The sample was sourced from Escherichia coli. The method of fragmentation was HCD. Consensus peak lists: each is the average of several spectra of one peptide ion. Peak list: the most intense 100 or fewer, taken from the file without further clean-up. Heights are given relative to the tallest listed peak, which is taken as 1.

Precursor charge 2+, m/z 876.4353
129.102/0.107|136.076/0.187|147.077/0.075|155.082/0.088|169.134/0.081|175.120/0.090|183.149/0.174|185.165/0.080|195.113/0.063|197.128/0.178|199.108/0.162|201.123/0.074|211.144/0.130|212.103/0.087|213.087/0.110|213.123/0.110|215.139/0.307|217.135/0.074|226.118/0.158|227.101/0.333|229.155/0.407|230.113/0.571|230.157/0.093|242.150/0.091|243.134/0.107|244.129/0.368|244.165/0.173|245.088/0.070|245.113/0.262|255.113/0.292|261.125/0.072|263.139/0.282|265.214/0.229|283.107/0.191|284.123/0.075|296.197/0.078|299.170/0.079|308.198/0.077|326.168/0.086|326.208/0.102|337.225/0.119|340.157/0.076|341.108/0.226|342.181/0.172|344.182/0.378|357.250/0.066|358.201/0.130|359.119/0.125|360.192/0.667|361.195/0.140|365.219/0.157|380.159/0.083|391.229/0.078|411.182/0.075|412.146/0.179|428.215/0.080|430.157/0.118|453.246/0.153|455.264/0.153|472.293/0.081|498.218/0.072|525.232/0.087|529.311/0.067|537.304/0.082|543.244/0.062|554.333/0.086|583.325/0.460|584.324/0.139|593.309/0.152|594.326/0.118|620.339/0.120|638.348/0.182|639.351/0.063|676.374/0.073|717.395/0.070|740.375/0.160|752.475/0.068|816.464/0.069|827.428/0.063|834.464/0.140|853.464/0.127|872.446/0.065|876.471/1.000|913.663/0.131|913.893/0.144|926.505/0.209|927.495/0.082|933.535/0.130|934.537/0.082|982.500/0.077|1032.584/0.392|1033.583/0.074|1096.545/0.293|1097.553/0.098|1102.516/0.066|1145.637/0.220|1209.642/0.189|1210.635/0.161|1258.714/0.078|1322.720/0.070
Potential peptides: {"EDNALLNELFSLM(+15.99)AR": 0.90}
Modifications: oxidation on M13
Chemical formula: C75H122N20O26S
Explained intensity: 17%
Protein match: Protein nucleotidyltransferase SelO (selO, P77649)
Location: 341-355
Organism: Escherichia coli
Order taken from the database: E1-N3, S11-A14
Identified fragments: 1096.545 [y9], 341.108 [b3-H2O], 1145.637 [y10-CH4SO], 1209.642 [y10], 412.146 [b4-H2O], 1210.635 [y10 iso1], 740.375 [y6], 593.309 [y5], 853.464 [y7], 359.119 [b3], 430.157 [b4], 1097.553 [y9 iso1], 175.120 [y1], 525.232 [b5-H2O], 1258.714 [y11-CH4SO], 982.500 [y8], 676.374 [y6-CH4SO], 1322.720 [y11], 529.311 [y5-CH4SO], 543.244 [b5]